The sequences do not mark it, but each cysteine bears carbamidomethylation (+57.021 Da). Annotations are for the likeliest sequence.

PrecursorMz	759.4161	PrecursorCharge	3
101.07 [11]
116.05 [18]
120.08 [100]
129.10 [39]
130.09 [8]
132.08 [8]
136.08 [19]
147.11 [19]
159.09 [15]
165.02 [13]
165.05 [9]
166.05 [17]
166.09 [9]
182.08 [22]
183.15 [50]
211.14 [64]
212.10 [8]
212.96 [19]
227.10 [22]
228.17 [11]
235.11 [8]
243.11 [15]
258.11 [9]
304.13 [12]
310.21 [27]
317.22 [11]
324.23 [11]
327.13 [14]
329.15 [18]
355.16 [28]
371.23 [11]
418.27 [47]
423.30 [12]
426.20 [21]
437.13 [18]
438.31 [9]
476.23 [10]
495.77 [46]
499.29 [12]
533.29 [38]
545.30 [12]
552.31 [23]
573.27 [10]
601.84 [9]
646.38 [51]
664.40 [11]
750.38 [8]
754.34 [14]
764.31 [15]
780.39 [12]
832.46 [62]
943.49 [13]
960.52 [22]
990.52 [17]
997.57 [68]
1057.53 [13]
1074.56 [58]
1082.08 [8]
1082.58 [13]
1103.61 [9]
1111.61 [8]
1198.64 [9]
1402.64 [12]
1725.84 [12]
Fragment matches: 147.11 y1, 317.22 y3, 418.27 y4, 533.29 y5, 646.38 y6, 832.46 y7, 960.52 y8, 1074.56 y9, 750.38 y13++, 1725.84 y15, 1082.08 y19++, 211.14 b2, 324.23 b3, 423.30 b4, 1103.61 b10, 552.31 b10++, 601.84 b11++, 129.10 y1-H2O, 130.09 y1-NH3, 943.49 y8-NH3, 1057.53 y9-NH3, 183.15 a2, 212.10 int. PN, 227.10 int. PE, 228.17 int. VK, 243.11 int. NQ, 310.21 int. PLV, 327.13 int. PND, 426.20 int. PNDV, 438.31 int. PLVK, 664.40 int. PLVKPE, 101.07 Q immonium, 159.09 W immonium, 1082.58 y19++ 13C
Possible sequences:
  IPLVKPEPNDVNQWIDTGLK (confidence 0.99)
Chemical formula: C104H166N26O31
Theoretical neutral mass: 2275.2212 Da
Bonds covered: 15 of 19
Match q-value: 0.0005
Order not shown by the fragments: P6-E7, P8-D10, G18-L19

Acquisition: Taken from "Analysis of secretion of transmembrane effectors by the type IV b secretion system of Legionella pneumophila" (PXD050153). The sample originates from Legionella pneumophila. The study asks how transmembrane-domain effectors of Legionella pneumophila are secreted by the type IVb (Dot/Icm) secretion system. Bacterial crude membranes were separated on a sucrose density gradient into 12 fractions, and fractions were analysed by in-gel digestion and LC-MS/MS to profile effector localisation. Some inner membrane samples were urea-extracted before analysis. Protease: trypsin. Instrument: Q Exactive, HCD.